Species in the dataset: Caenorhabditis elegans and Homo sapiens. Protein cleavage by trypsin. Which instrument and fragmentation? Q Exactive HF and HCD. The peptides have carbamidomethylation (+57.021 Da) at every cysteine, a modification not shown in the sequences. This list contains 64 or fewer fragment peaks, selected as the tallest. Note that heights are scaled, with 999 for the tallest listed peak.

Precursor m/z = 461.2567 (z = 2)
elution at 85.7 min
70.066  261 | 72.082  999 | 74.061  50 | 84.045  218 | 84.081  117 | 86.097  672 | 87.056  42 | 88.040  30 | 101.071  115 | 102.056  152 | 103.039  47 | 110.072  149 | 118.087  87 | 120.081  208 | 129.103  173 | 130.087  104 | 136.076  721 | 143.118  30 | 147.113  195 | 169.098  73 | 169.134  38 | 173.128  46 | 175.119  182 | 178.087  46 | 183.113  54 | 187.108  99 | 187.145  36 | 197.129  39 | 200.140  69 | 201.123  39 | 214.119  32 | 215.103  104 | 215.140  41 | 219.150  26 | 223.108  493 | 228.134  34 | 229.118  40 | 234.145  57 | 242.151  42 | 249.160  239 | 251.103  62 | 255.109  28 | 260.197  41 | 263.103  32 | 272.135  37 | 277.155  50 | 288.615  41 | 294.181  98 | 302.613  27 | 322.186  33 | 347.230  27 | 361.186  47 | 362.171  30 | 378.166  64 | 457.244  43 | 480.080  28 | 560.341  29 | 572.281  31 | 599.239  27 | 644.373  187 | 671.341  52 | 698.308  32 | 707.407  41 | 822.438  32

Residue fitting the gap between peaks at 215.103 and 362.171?
The difference is 147.068, which corresponds to phenylalanine (F), residue mass 147.068.

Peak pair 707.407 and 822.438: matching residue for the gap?
The match is aspartate (D): gap 115.031, residue mass 115.027.

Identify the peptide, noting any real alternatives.
* VDFVNLSK (prob. 99%)

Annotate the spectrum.
72.08 = immonium V, 86.10 = immonium L/I, 120.08 = immonium F, 147.11 = y1, 129.10 = y1-H2O, 84.08 = immonium K-NH3, 130.09 = y1-NH3, 215.10 = b2, 187.11 = a2, 234.15 = y2, 671.34 = b6-NH3, 361.19 = internal-FVN, 87.06 = immonium N, 707.41 = y6, 822.44 = y7, 88.04 = immonium D, 362.17 = b3, 560.34 = y5, 347.23 = y3

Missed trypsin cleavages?
The peptide contains none.